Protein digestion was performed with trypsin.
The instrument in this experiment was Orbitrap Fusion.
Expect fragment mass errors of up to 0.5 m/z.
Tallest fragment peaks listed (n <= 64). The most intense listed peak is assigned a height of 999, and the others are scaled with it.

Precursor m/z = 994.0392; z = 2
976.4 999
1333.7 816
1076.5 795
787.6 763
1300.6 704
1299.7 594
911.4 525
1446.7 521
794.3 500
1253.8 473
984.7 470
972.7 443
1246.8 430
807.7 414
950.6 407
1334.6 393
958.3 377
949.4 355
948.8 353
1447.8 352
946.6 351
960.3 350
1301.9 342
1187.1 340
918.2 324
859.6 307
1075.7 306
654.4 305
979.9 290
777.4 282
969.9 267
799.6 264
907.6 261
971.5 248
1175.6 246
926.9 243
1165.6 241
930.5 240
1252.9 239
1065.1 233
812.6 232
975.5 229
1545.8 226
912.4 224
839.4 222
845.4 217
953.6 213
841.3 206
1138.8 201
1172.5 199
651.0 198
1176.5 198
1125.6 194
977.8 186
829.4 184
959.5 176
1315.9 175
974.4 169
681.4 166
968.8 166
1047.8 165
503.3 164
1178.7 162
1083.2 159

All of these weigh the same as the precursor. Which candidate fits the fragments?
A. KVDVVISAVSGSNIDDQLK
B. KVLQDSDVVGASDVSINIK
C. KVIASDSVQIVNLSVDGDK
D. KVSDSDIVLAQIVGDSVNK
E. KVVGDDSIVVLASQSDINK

A: KVDVVISAVSGSNIDDQLK.

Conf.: high
Peak labels:
y13	1333.7
y10	1076.5
b9	911.4
y14	1446.7
parent-H2O++	984.7
y12	1246.8
y13 13C	1334.6
y14 13C	1447.8
b6	654.4
y11	1175.6
b8	812.6
y15	1545.8
b9 13C	912.4
y7	845.4
y11 13C	1176.5
b12-NH3	1125.6
y4	503.3